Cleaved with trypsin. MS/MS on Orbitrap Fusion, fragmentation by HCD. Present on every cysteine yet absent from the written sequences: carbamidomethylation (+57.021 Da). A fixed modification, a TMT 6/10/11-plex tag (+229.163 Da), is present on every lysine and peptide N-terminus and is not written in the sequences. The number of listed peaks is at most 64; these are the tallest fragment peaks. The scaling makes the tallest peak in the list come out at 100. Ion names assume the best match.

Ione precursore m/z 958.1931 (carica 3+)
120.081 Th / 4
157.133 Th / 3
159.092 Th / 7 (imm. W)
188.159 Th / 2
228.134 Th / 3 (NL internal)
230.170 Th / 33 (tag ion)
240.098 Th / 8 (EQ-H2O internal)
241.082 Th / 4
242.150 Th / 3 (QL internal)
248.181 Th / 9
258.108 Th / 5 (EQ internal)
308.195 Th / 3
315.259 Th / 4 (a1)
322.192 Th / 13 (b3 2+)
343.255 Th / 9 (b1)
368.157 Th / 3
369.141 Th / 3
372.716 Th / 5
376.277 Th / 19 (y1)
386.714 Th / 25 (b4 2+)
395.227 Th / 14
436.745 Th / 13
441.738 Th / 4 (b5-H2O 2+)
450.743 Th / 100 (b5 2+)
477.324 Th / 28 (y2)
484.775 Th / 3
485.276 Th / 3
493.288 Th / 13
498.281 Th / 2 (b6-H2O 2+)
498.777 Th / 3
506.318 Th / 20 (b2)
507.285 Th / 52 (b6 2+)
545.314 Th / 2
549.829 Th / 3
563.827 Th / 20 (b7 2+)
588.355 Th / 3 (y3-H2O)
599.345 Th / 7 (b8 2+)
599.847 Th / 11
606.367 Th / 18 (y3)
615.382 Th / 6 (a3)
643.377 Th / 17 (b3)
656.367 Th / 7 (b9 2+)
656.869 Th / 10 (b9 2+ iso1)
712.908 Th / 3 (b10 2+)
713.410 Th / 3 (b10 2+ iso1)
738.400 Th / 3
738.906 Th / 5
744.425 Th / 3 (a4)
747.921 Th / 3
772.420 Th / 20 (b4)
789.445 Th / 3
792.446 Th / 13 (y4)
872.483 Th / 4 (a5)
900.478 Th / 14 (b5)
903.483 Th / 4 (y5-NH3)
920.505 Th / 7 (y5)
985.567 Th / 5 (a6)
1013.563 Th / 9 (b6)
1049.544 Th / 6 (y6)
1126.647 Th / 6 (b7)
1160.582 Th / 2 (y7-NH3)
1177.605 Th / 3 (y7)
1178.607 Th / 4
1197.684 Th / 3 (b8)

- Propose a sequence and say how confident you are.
  LYHEQLLANLSAIQEQWETK, near certain, 99%

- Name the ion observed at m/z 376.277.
  m/z 376.277 is identified as y1, representing the last residue (K), charge 1+.